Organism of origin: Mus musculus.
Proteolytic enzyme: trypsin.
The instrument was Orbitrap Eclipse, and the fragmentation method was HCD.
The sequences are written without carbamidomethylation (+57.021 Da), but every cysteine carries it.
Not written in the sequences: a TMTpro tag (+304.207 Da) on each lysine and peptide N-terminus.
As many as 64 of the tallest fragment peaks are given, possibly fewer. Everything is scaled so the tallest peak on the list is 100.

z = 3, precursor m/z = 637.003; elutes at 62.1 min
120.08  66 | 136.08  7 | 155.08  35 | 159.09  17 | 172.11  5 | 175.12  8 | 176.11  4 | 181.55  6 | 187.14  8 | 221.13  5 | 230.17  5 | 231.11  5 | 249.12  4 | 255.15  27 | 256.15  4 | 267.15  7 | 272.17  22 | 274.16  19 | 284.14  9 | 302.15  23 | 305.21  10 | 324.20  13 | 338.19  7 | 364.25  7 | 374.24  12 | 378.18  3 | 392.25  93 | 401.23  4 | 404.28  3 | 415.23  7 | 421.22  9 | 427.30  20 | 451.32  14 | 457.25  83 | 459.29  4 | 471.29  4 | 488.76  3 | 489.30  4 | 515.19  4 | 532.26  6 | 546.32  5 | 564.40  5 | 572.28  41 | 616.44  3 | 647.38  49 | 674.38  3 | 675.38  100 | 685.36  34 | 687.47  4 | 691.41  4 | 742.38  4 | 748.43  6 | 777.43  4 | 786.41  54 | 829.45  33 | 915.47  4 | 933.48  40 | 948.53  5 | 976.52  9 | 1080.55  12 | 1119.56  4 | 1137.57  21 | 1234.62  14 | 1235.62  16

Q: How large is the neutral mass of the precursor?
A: First m/z − 1.00728, then × 3: 1907.987 Da.

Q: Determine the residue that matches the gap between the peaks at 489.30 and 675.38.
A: A residue mass of 186.08, that of tryptophan (W), matches the observed gap of 186.08.

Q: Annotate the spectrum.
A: 175.12 = y1 +R; 272.17 = y2 +P; 457.25 = y4 +GQ; 572.28 = y5 +D; 685.36 = y6 +L; 786.41 = y7 +T; 933.48 = y8 +F; 1080.55 = y9 +F; 1137.57 = y10 +G; 1234.62 = y11 +P; 392.25 = b1 +S; 489.30 = b2 +P; 675.38 = b3 +W; 829.45 = b5 +PG; 976.52 = b6 +F; 255.15 = y2-NH3; 915.47 = y8-H2O; 1119.56 = y10-H2O; 471.29 = b2-H2O; 364.25 = a1; 647.38 = a3; 948.53 = a6; 155.08 = int PG; 221.13 = int FT-CO; 231.11 = int FT-H2O; 249.12 = int FT; 256.15 = int PW-CO; 284.14 = int PW; 302.15 = int PGF; 120.08 = Imm-F; 159.09 = Imm-W; 305.21 = tag ion; 1235.62 = y11 M+1

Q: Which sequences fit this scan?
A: {"SPWPGFFTLDGQPR": "near certain, 99%"}

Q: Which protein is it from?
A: 2-oxoglutarate dehydrogenase complex component E1 (Ogdh, Q60597), residues 587 to 600.